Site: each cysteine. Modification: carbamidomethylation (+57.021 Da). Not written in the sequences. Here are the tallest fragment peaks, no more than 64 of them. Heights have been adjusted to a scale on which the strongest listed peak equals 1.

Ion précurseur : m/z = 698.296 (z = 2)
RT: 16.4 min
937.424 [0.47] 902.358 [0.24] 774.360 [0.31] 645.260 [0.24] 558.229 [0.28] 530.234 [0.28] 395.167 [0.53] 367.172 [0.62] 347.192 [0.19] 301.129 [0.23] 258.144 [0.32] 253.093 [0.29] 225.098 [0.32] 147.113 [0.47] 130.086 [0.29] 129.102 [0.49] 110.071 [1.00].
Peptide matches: {"AADHYSEQM[Oxidation]AEK": "very high, 99%"}
Chemical formula: C57H86N16O23S
Monoisotopic mass: 1394.5772 Da
Cleavages seen: 6 of 11
Observed mass: 1394.577 Da
Fragment assignments: [(110.071, "immonium H"), (129.102, "y(1)-H2O"), (130.086, "y(1)-NH3"), (147.113, "y(1)"), (225.098, "int. DH-CO"), (253.093, "int. DH"), (258.144, "y(2)-H2O"), (301.129, "int. HY"), (347.192, "y(3)"), (367.172, "a(4)"), (395.167, "b(4)"), (530.234, "a(5)"), (558.229, "b(5)"), (645.260, "b(6)"), (774.360, "y(7)-CH4SO"), (902.358, "b(8)"), (937.424, "y(8)-CH4SO")]

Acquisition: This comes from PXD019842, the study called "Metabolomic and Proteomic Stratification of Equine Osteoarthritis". The biological material was derived from Equus caballus. Peptides were generated by digestion with trypsin. Measured on Q Exactive.